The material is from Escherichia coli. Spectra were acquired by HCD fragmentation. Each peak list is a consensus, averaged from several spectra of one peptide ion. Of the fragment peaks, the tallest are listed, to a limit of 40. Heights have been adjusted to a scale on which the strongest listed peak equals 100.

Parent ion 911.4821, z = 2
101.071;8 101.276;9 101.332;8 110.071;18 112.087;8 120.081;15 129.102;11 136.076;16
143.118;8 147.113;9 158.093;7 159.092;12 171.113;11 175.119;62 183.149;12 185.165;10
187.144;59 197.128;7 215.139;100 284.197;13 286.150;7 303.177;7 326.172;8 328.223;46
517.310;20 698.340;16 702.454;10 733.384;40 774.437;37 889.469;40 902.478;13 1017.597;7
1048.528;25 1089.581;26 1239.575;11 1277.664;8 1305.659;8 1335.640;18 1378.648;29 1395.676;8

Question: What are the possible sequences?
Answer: TILVPIDISDSELTQR + a sodium ion in place of a proton (+21.982 Da) (site open), probability 99%

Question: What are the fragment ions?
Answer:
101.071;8[imm(Q)] 101.276;9[none] 101.332;8[none] 110.071;18[none] 112.087;8[imm(R-NH3)] 120.081;15[none] 129.102;11[none] 136.076;16[none]
143.118;8[none] 147.113;9[none] 158.093;7[y1-NH3] 159.092;12[none] 171.113;11[none] 175.119;62[y1] 183.149;12[none] 185.165;10[none]
187.144;59[a2] 197.128;7[b2-H2O] 215.139;100[b2] 284.197;13[none] 286.150;7[y2-NH3] 303.177;7[y2] 326.172;8[none] 328.223;46[b3]
517.310;20[y4] 698.340;16[y12²⁺] 702.454;10[none] 733.384;40[y6] 774.437;37[b7] 889.469;40[none] 902.478;13[p-H2O²⁺] 1017.597;7[none]
1048.528;25[y9] 1089.581;26[b10] 1239.575;11[none] 1277.664;8[a12] 1305.659;8[b12] 1335.640;18[none] 1378.648;29[y12-NH3] 1395.676;8[y12]

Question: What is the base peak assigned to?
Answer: m/z 215.139 is assigned as b2, that is, the first 2 residues (TI), charge 1+.

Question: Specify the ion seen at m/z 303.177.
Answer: The signal at m/z 303.177 corresponds to y2, namely the last 2 residues (QR), charge 1+.

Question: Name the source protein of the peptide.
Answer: Universal stress protein F (uspF, P37903), residues 4 to 19.